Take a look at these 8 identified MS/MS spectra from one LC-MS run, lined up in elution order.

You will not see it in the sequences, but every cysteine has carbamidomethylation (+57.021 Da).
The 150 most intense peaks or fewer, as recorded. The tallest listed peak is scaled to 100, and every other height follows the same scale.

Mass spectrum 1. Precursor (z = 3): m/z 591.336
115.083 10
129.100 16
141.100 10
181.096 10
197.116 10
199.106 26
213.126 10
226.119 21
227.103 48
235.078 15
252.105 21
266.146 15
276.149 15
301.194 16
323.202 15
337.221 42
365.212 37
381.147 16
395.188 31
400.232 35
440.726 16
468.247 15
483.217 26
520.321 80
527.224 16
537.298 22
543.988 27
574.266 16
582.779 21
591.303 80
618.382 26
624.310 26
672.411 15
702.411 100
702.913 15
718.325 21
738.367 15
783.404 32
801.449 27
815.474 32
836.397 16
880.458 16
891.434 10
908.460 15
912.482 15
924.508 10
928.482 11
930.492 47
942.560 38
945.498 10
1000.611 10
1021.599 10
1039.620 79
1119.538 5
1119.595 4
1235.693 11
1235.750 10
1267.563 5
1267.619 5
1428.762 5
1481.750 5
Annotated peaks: 942.560 [y8]; 1039.620 [y9]; 520.321 [y9++]; 1235.750 [y11]; 618.382 [y11++]; 702.411 [y13++]; 815.474 [y15++]; 543.988 [y15+++]; 1021.599 [y9-H2O]; 702.913 [y13++ isotope]
Candidate: AAPEPAPVPPKDVVKEK
P(correct): 90%
Explained intensity: 30%

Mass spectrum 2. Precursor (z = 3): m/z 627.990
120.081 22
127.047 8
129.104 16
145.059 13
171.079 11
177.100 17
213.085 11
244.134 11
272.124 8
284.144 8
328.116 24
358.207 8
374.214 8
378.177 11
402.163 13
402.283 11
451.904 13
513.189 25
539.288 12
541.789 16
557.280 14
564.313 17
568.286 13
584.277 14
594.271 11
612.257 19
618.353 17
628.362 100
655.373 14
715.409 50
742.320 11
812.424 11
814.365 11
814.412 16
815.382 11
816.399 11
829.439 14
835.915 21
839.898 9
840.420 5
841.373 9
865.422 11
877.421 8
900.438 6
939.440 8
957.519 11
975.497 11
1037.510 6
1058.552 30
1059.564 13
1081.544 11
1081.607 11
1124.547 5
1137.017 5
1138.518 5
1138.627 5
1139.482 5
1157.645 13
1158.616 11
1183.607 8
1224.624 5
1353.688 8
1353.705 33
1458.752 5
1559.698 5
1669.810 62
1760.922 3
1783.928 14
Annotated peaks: 402.283 [y3]; 618.353 [y5]; 715.409 [y6]; 358.207 [y6++]; 829.439 [y7]; 957.519 [y8]; 1058.552 [y9]; 1157.645 [y10]; 1669.810 [y15]; 812.424 [y7-NH3]; 328.116 [int. PDD]; 513.189 [int. PDDGQ]; 612.257 [int. PDDGQV]; 1059.564 [y9 isotope]
Candidate: VIPDDGQVTQNPSEVKR
P(correct): 99%
Explained intensity: 31%

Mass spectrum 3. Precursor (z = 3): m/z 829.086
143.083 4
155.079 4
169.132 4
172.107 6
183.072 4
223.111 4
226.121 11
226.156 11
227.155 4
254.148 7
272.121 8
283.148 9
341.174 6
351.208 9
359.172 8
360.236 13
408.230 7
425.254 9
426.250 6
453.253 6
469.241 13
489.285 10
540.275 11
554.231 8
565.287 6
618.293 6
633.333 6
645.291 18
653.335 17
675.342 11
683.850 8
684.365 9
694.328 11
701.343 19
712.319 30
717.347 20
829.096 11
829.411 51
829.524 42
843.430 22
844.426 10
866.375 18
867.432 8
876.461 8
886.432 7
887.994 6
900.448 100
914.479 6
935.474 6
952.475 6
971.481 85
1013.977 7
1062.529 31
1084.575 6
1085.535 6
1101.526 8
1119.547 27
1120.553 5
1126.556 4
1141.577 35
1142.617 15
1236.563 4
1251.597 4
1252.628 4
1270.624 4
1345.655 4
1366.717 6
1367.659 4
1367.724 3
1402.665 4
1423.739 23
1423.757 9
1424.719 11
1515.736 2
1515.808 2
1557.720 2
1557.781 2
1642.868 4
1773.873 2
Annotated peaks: 360.236 [y3]; 489.285 [y4]; 675.342 [y6]; 843.430 [y8]; 900.448 [y9]; 971.481 [y10]; 1084.575 [y11]; 1141.577 [y12]; 1366.717 [y14]; 683.850 [y14++]; 1423.739 [y15]; 712.319 [b8]; 1062.529 [b12]; 1119.547 [b13]; 701.343 [b16++]; 172.107 [y3-NH3++]; 1252.628 [y13-NH3]; 694.328 [b8-H2O]; 1101.526 [b13-H2O]; 226.121 [int. PQ]; 226.156 [int. PK]; 254.148 [int. GPV]; 844.426 [y8 isotope]; 1120.553 [b13 isotope]; 1367.724 [y14 isotope]
Candidate: GDAGPKGEPGPVGPQGLAGPAGEEGKR
P(correct): 90%
Explained intensity: 52%

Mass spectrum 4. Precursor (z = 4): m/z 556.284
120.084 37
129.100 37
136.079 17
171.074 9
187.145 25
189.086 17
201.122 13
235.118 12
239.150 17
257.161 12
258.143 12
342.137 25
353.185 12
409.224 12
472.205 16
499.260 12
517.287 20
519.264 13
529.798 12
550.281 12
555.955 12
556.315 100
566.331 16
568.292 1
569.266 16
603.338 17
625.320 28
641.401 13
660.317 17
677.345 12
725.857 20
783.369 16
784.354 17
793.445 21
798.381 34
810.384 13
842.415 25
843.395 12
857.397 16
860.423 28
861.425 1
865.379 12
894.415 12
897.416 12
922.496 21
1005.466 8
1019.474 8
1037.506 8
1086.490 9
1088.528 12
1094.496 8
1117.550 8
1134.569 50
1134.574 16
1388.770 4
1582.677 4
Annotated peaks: 566.331 [y4]; 793.445 [y6]; 922.496 [y7]; 1037.506 [y8]; 519.264 [y8++]; 1134.574 [y9]; 860.423 [b8]; 1088.528 [b10]; 129.100 [y1-H2O]; 257.161 [y2-H2O]; 258.143 [y2-NH3]; 677.345 [y5-NH3]; 1117.550 [y9-NH3]; 842.415 [b8-H2O]; 843.395 [b8-NH3]; 187.145 [a2]; 861.425 [b8 isotope]
Candidate: LTEKETASLDPDEVQKYQK
P(correct): 90%
Explained intensity: 29%

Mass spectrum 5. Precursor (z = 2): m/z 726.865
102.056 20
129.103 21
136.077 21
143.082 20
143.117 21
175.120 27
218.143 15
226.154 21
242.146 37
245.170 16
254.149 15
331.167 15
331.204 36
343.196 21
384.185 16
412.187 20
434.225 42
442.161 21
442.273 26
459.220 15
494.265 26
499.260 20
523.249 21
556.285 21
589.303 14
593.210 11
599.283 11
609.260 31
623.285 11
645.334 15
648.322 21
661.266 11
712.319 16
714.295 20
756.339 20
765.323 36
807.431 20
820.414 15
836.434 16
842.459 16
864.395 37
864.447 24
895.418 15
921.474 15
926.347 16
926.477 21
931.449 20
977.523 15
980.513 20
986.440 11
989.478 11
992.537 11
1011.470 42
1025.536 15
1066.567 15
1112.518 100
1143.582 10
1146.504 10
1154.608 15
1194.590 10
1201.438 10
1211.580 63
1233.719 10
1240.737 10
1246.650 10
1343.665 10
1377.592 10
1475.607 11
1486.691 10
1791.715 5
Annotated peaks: 434.225 [y4]; 765.323 [y7]; 864.395 [y8]; 1011.470 [y9]; 1112.518 [y10]; 1211.580 [y11]; 242.146 [b3]; 442.273 [b5]; 129.103 [y1-H2O]; 661.266 [y6-NH3]; 143.117 [a2]; 102.056 [E immonium]
Candidate: GLAVTFVSDETDAK
P(correct): 90%
Explained intensity: 32%

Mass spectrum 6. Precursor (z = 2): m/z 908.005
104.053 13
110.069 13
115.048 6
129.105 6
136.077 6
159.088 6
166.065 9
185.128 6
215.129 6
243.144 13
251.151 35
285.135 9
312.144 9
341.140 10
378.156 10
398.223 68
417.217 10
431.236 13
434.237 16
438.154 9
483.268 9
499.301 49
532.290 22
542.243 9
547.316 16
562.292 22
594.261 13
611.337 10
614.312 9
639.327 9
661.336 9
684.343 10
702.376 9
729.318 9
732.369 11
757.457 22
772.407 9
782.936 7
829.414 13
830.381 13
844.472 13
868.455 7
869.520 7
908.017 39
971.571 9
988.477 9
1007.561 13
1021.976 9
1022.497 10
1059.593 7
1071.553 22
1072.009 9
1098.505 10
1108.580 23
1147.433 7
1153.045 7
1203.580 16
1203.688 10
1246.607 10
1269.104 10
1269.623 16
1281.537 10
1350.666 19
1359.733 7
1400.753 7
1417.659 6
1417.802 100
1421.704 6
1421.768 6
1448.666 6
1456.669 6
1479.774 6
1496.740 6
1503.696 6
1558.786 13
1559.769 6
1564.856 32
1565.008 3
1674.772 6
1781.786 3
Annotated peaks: 547.316 [y5]; 757.457 [y7]; 844.472 [y8]; 1007.561 [y9]; 1108.580 [y10]; 1417.802 [y13]; 1564.856 [y14]; 782.936 [y14++]; 251.151 [b2]; 398.223 [b3]; 129.105 [y1-H2O]; 1400.753 [y13-NH3]; 110.069 [H immonium]; 136.077 [Y immonium]
Candidate: IHFPLVTYSPIISAEK
P(correct): 90%
Explained intensity: 34%

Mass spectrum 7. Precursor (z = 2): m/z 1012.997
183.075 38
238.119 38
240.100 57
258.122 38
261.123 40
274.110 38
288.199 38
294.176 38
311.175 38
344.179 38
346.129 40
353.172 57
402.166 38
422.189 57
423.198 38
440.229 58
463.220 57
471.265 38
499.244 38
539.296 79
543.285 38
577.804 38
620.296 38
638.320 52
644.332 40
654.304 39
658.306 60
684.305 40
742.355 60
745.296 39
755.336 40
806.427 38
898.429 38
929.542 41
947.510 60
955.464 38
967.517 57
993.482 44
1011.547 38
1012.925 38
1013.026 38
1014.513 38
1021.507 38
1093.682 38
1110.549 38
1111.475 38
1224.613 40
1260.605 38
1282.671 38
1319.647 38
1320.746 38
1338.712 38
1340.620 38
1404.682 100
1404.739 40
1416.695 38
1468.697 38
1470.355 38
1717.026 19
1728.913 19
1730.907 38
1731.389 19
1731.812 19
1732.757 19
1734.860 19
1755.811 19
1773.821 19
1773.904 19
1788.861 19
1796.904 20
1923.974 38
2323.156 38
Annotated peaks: 423.198 [y3]; 684.305 [y5]; 898.429 [y7]; 1224.613 [y10]; 1468.697 [y12]; 1731.812 [b16]; 183.075 [b2-H2O]; 240.100 [b3-H2O]; 654.304 [b7-H2O]; 1110.549 [b11-NH3]
Candidate: [Acetyl]-ASGVTVDENVLTIFNEM[Oxidation]K
P(correct): 90%
Explained intensity: 14%

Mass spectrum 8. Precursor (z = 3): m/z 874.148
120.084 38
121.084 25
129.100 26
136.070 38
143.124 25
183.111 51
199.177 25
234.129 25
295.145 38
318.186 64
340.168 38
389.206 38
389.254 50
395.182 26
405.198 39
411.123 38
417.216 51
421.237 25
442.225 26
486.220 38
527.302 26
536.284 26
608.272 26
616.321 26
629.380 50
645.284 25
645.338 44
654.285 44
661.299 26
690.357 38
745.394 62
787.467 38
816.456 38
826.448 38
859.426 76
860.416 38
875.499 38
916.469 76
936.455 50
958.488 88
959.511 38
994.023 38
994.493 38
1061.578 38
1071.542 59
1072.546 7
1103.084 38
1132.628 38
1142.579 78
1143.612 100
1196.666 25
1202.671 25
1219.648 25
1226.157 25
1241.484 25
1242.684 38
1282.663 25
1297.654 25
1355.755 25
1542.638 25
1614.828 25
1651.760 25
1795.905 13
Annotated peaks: 417.216 [y3]; 645.338 [y5]; 859.426 [y7]; 958.488 [y8]; 536.284 [y9++]; 318.186 [b3]; 690.357 [b13++]; 826.448 [y15-NH3++]; 1143.612 [y21-NH3++]
Candidate: VAFVAFGPYEGKLVAIVDVIDQNR
P(correct): 90%
Explained intensity: 22%

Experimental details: Species of origin: Cyprinus carpio. Mucus solubilized in urea/thiourea/CHAPS lysis buffer, sonicated; 1D SDS-PAGE, silver staining, in-gel trypsin digestion; nano-LC on a 25 cm PepMap C18 column, TripleTOF 5600+ with IDA library runs and SWATH quantification. Proteolytic enzyme: trypsin. Mass spectrometer used: TripleTOF 5600.